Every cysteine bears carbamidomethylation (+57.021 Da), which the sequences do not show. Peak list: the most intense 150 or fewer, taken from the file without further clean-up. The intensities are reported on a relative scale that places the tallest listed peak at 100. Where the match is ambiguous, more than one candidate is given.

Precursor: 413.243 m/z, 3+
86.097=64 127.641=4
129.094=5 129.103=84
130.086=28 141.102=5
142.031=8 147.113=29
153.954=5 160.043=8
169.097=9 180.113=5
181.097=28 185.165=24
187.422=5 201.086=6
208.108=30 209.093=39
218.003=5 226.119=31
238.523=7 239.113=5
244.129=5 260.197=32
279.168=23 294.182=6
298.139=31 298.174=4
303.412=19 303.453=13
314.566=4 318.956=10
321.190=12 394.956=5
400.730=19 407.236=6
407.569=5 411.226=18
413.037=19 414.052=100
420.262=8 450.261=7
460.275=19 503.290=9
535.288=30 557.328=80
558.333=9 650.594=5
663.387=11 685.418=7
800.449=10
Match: QPLVDKPAEIK
Est. probability: 0.99
Modified residues: none; Intensity explained: 68%; Measured neutral mass: 1236.707 Da
What each peak is:
- 147.113: y1
- 260.197: y2
- 460.275: y4
- 557.328: y5
- 279.168: y5^2
- 685.418: y6
- 800.449: y7
- 400.730: y7^2
- 450.261: y8^2
- 226.119: b2
- 129.103: y1-18
- 130.086: y1-17
- 208.108: b2-18
- 209.093: b2-17
- 321.190: b3-18
- 420.262: b4-18
- 535.288: b5-18
- 663.387: b6-18
- 407.236: prec-18^3
- 141.102: internal PA-28
- 169.097: internal PA
- 201.086: internal AE
- 244.129: internal DK
- 298.139: internal PAE
- 411.226: internal PAEI
- 86.097: Imm-L/I
- 407.569: prec-18^3+i
- 558.333: y5+i

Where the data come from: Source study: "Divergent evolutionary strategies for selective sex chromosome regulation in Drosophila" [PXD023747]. The sample is from Drosophila virilis. Experimental condition: treatment: FLAG-only control pull-down; extract: anti-FLAG affinity purification, on-bead tryptic digest. Proteins were subjected to digestion with trypsin. Acquisition: HCD on Q Exactive HF.